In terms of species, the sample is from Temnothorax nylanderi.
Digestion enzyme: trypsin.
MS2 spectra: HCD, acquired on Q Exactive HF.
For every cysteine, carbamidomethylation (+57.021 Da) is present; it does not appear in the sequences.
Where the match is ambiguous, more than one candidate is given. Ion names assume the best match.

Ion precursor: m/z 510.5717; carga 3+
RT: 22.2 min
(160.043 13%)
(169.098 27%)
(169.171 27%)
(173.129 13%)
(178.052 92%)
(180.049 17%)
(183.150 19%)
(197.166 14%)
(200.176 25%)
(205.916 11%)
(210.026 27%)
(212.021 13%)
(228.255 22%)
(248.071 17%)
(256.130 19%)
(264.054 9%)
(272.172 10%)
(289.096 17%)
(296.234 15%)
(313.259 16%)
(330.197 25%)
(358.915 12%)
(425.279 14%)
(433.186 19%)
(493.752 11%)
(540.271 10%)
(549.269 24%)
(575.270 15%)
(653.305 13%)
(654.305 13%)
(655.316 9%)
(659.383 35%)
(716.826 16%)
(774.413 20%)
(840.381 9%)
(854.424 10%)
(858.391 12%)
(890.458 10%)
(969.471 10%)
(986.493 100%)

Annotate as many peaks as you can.
659.383 → y5
330.197 → y5++
774.413 → y6 +D
986.493 → y8 +PD
493.752 → y8++
716.826 → y12++
169.098 → b2 +PA
256.130 → b3 +S
969.471 → y8-NH3
549.269 → y9-NH3++

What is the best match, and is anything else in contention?
PASCQPDDIRNEK
Estimated probability: 99%

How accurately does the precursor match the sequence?
Calculated m/z: 510.5719; error: -0.5 ppm.